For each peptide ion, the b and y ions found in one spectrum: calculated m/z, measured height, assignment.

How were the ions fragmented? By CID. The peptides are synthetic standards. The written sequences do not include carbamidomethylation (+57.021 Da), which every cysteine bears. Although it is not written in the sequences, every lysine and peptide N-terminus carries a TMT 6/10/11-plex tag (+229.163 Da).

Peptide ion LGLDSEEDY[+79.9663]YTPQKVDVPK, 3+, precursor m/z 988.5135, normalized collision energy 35
343.254, 7 <b(1)>
344.216, 2 <y(4)^2>
376.276, 28 <y(1)>
400.276, 8 <b(2)>
473.328, 50 <y(2)>
513.360, 5 <b(3)>
572.397, 58 <y(3)>
628.387, 67 <b(4)>
636.408, 2 <y(7)^2>
684.934, 89 <y(8)^2>
687.424, 18 <y(4)>
715.419, 6 <b(5)>
735.458, 17 <y(9)^2>
786.492, 14 <y(5)>
816.990, 8 <y(10)^2>
844.461, 16 <b(6)>
938.505, 67 <y(11)^2>
973.504, 19 <b(7)>
996.018, 3 <y(12)^2>
1060.540, 2 <y(13)^2>
1088.531, 43 <b(8)>
1089.524, 40 <b(14)^2>
1125.061, 6 <y(14)^2>
1139.058, 16 <b(15)^2>
1143.750, 6 <y(6)>
1168.577, 59 <y(15)^2>
1196.572, 100 <b(16)^2>
1226.090, 12 <y(16)^2>
1246.106, 43 <b(17)^2>
1271.809, 5 <y(7)>
1282.632, 4 <y(17)^2>
1294.632, 3 <b(18)^2>
1311.143, 7 <y(18)^2>
1331.561, 6 <b(9)>
1368.861, 16 <y(8)>
1469.909, 3 <y(9)>
1494.624, 4 <b(10)>
1595.672, 7 <b(11)>
1632.973, 3 <y(10)>
1820.783, 6 <b(13)>

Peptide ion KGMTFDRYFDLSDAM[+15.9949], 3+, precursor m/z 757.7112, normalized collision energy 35
438.772, 4 <b(4)^2>
552.233, 4 <y(5)>
569.820, 31 <b(6)^2>
647.871, 8 <b(7)^2>
729.402, 12 <b(8)^2>
802.937, 15 <b(9)^2>
860.450, 85 <b(10)^2>
916.992, 35 <b(11)^2>
960.508, 27 <b(12)^2>
1018.022, 100 <b(13)^2>
1053.540, 81 <b(14)^2>
1133.493, 8 <y(9)>
1138.633, 4 <b(6)>

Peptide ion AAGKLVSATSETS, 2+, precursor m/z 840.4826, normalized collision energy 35
301.207, 4 <b(1)>
372.244, 3 <b(2)>
429.266, 2 <b(3)>
499.842, 29 <b(6)^2>
543.358, 16 <b(7)^2>
578.876, 20 <b(8)^2>
626.353, 1 <y(10)^2>
629.400, 27 <b(9)^2>
654.864, 3 <y(11)^2>
672.916, 23 <b(10)^2>
690.383, 1 <y(12)^2>
737.438, 87 <b(11)^2>
781.357, 4 <y(8)>
786.524, 9 <b(4)>
787.961, 100 <b(12)^2>
894.441, 1 <y(9)>
899.608, 8 <b(5)>
998.676, 15 <b(6)>
1085.708, 5 <b(7)>
1156.745, 5 <b(8)>
1257.793, 2 <b(9)>
1308.721, 4 <y(11)>
1344.825, 1 <b(10)>
1379.758, 4 <y(12)>

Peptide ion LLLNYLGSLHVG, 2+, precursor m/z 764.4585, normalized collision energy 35
312.167, 4 <y(3)>
343.254, 2 <b(1)>
425.251, 1 <y(4)>
456.338, 2 <b(2)>
536.793, 1 <y(10)^2>
569.422, 4 <b(3)>
677.408, 100 <b(10)^2>
682.388, 3 <y(7)>
683.465, 4 <b(4)>
726.942, 75 <b(11)^2>
845.452, 1 <y(8)>
846.529, 6 <b(5)>
959.613, 7 <b(6)>
1016.634, 3 <b(7)>
1072.579, 1 <y(10)>
1103.666, 7 <b(8)>
1185.663, 2 <y(11)>
1216.750, 15 <b(9)>

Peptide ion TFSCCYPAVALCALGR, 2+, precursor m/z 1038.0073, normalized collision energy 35
331.218, 24 <b(1)>
345.224, 13 <y(3)>
416.262, 14 <y(4)>
430.245, 3 <y(8)^2>
465.763, 2 <y(9)^2>
478.286, 34 <b(2)>
514.289, 4 <y(10)^2>
565.318, 32 <b(3)>
576.292, 20 <y(5)>
595.821, 3 <y(11)^2>
675.836, 2 <y(12)^2>
689.376, 28 <y(6)>
725.349, 33 <b(4)>
755.852, 2 <y(13)^2>
760.413, 82 <y(7)>
799.368, 5 <y(14)^2>
859.482, 42 <y(8)>
872.902, 10 <y(15)^2>
885.380, 86 <b(5)>
930.519, 28 <y(9)>
1027.572, 100 <y(10)>
1048.443, 91 <b(6)>
1145.496, 16 <b(7)>
1190.635, 71 <y(11)>
1216.533, 47 <b(8)>
1315.601, 60 <b(9)>
1350.666, 41 <y(12)>
1386.638, 33 <b(10)>
1499.722, 16 <b(11)>
1510.696, 29 <y(13)>
1597.728, 38 <y(14)>
1659.753, 7 <b(12)>
1730.790, 11 <b(13)>
1744.797, 33 <y(15)>
1843.874, 4 <b(14)>
1900.896, 12 <b(15)>

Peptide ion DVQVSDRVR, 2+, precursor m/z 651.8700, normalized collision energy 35
273.161, 3 <y(4)^2>
274.187, 15 <y(2)>
316.677, 2 <y(5)^2>
345.197, 50 <b(1)>
366.212, 2 <y(6)^2>
430.288, 82 <y(3)>
444.266, 8 <b(2)>
479.775, 100 <y(8)^2>
515.280, 7 <b(7)^2>
545.315, 4 <y(4)>
564.814, 39 <b(8)^2>
572.324, 15 <b(3)>
632.347, 5 <y(5)>
671.393, 7 <b(4)>
731.416, 3 <y(6)>
758.425, 4 <b(5)>
859.474, 3 <y(7)>
873.452, 93 <b(6)>
958.543, 26 <y(8)>
1029.553, 3 <b(7)>
1128.621, 9 <b(8)>